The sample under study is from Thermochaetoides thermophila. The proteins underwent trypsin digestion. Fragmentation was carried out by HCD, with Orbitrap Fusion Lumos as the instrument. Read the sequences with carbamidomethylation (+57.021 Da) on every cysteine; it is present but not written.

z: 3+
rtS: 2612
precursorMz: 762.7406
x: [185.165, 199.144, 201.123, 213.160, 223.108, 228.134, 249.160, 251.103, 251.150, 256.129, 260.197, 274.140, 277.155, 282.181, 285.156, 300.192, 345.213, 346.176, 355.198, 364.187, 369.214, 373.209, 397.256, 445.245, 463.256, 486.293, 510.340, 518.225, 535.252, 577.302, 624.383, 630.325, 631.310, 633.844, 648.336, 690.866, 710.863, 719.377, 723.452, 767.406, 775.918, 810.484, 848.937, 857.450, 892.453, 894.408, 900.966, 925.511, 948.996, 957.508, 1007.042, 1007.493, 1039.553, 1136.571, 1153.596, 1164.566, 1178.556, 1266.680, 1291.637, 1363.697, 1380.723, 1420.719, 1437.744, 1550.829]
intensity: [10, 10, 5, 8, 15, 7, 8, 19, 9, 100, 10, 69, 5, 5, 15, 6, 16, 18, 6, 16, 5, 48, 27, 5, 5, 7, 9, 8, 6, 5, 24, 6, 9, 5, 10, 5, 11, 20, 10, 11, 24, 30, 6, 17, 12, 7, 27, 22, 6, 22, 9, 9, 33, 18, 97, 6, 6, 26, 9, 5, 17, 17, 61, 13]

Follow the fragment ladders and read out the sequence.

The precursor ion at m/z 762.7406 carries charge 3+, so its neutral mass is 2285.200 Da.

Series: y; read from: C-terminus; start: water plus a proton (19.018):
y2 260.197: +241.179 = a gap that fits K + L/I (order open)
y3 397.256: +137.059 = H
y4 510.340: +113.084 = L/I
y5 624.383: +114.043 = N
y6 723.452: +99.069 = V
y7 810.484: +87.032 = S
y8 925.511: +115.027 = D
y9 1039.553: +114.042 = N
y10 1153.596: +114.043 = N
y11 1266.680: +113.084 = L/I
y12 1380.723: +114.043 = N
y13 1437.744: +57.021 = G
y14 1550.829: +113.085 = L/I
Subtract the last y ion from the whole peptide (MH+): 735.38 = a stretch of undetermined residues

Take a proton (1.007) as the start and read the b series from the N-terminus:
b ion 274.140: +273.133 = a gap that fits C(+57.02) + L/I (order open)
b ion 373.209: +99.069 = V
b ion 486.293: +113.084 = L/I

Given the precursor mass, the b ion at 486.293 and the y ion at 1550.829 break bonds that are 250.09 apart: a gap that fits S + Y (order open)

These singly charged ions give only part of the sequence: <273.133>VL<250.09>LGNLNNDSVNLH<241.179>. Any L could be I.

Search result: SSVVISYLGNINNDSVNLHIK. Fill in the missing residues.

The gap of 273.133 is SSV, calculated 273.132.
The gap of 250.09 is SY, calculated 250.095.
The gap of 241.179 is IK, calculated 241.179.
The whole peptide comes to 2285.202 Da, against 2285.200 measured.

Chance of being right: 99%
Fragment ions: 260.197 y2, 397.256 y3, 510.340 y4, 624.383 y5, 723.452 y6, 810.484 y7, 925.511 y8, 463.256 y8 2+, 1039.553 y9, 1153.596 y10, 577.302 y10 2+, 1266.680 y11, 633.844 y11 2+, 1380.723 y12, 690.866 y12 2+, 1437.744 y13, 719.377 y13 2+, 1550.829 y14, 775.918 y14 2+, 857.450 y15 2+, 900.966 y16 2+, 957.508 y17 2+, 1007.042 y18 2+, 274.140 b3, 373.209 b4, 486.293 b5, 1136.571 y10-NH3, 1363.697 y12-NH3, 1420.719 y13-NH3, 710.863 y13-NH3 2+, 767.406 y14-NH3 2+, 848.937 y15-NH3 2+, 892.453 y16-NH3 2+, 948.996 y17-NH3 2+, 256.129 b3-H2O, 355.198 b4-H2O, 345.213 a4, 185.165 int(VI-CO), 199.144 int(VV), 201.123 int(IS), 213.160 int(VI), 223.108 int(SY-CO), 228.134 int(NI), 249.160 int(YL-CO), 251.103 int(SY), 251.150 int(LH), 277.155 int(YL), 282.181 int(VIS-H2O), 285.156 int(LGN), 300.192 int(VIS), 346.176 int(ISY-H2O), 364.187 int(ISY)